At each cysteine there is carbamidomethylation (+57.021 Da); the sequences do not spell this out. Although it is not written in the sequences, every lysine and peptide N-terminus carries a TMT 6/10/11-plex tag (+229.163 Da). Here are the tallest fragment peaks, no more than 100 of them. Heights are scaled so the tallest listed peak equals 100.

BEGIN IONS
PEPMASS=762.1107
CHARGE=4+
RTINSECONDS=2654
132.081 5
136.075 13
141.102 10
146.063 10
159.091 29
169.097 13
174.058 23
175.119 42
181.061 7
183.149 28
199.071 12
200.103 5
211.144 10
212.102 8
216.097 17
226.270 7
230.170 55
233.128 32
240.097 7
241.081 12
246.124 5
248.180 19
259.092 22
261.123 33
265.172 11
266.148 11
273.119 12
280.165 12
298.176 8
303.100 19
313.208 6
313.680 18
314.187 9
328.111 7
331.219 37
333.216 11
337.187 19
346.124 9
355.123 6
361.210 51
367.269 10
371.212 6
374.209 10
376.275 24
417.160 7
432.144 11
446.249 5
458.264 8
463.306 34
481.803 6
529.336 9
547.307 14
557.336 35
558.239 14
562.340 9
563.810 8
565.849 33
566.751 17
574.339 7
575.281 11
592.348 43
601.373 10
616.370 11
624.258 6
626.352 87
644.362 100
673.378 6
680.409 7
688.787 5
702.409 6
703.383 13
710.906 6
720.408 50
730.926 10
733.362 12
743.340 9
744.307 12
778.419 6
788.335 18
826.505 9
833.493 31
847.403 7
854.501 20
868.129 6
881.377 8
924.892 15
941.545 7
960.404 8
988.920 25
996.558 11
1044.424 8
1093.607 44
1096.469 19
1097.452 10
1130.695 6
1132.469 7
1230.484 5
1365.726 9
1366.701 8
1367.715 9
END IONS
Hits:
- MPVSPISQGASWAQEDQQDADEDRR [very high, 99%]
Mods: only the fixed ones | Elemental formula: C123[13C]4H198N37[15N]O47S | Precursor mass error: +1.3 ppm | Intensity explained: 46% | Bond coverage: 18 of 24 | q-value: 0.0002 | Source protein: Mixed lineage kinase domain-like protein (MLKL, Q8NB16) | Species: Homo sapiens
Peak labels: 159.09 = imm. W | 175.12 = y1 | 216.10 = int. GAS | 230.17 = intact tag | 273.12 = int. SQG | 280.17 = int. SPI-H2O | 298.18 = int. SPI | 313.21 = y2-H2O | 331.22 = y2 | 333.22 = a1 | 361.21 = b1 | 446.25 = y3 | 458.26 = b2 | 529.34 = a3 | 557.34 = b3 | 558.24 = y9-NH3 2+ | 566.75 = y9 2+ | 575.28 = y4 | 616.37 = a4 | 624.26 = y10 2+ | 626.35 = b4-H2O | 644.36 = b4 | 688.79 = y11 2+ | 743.34 = y6-H2O | 744.31 = y12-NH3 2+ | 788.34 = y13 2+ | 826.51 = a6 | 854.50 = b6 | 881.38 = y14 2+ | 924.89 = y15 2+ | 941.55 = b7 | 960.40 = y16 2+ | 988.92 = y17 2+ | 1044.42 = y18-NH3 2+ | 1096.47 = y19 2+ | 1230.48 = y10-NH3

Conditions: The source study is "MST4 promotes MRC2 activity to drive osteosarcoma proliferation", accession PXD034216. The sample was obtained from Homo sapiens. Conditions of this sample: strain: SaOS-2; material: osteosarcoma cells; tmt mix: MST4 overexpression and empty vector control, three replicates each. Digestion of the proteins employed trypsin. Which instrument and fragmentation? Orbitrap Fusion and HCD.